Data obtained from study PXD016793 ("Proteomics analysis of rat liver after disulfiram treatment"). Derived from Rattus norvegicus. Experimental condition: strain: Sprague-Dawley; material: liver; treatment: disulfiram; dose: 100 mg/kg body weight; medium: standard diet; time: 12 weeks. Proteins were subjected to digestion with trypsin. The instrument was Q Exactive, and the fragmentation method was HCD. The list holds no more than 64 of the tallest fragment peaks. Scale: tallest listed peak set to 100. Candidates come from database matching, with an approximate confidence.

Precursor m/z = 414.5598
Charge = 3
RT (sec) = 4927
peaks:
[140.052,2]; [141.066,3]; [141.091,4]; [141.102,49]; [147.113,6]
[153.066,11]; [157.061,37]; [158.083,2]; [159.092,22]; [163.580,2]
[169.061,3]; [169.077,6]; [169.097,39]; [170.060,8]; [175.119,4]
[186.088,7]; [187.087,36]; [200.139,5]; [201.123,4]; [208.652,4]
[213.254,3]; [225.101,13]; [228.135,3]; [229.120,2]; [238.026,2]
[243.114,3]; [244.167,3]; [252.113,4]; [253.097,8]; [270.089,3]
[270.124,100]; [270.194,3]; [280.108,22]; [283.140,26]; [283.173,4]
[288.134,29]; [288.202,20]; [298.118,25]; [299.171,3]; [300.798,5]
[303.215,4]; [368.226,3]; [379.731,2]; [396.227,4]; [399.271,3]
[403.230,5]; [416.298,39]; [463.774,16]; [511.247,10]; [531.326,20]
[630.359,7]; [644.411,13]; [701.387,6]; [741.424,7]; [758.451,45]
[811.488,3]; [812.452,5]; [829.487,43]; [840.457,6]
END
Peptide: EWPANLDLRK (prob. 0.99)
Molecular formula: C56H88N16O16; Mass error: +0.9 ppm; Cleavages seen: 8 of 9; Protein: Carbamoyl-phosphate synthase [ammonia], mitochondrial (Cps1, P07756); Order taken from the database: E1-W2
Fragment annotation: 147.113 y1, 159.092 imm. W, 200.139 y3-NH3++, 208.652 y3++, 283.140 internal-PAN, 288.134 a2, 298.118 b2-H2O, 299.171 internal-ANL, 303.215 y2, 379.731 y6++, 396.227 internal-PANL, 399.271 y3-NH3, 416.298 y3, 463.774 y8++, 511.247 internal-PANLD, 531.326 y4, 644.411 y5, 741.424 y6-NH3, 758.451 y6, 829.487 y7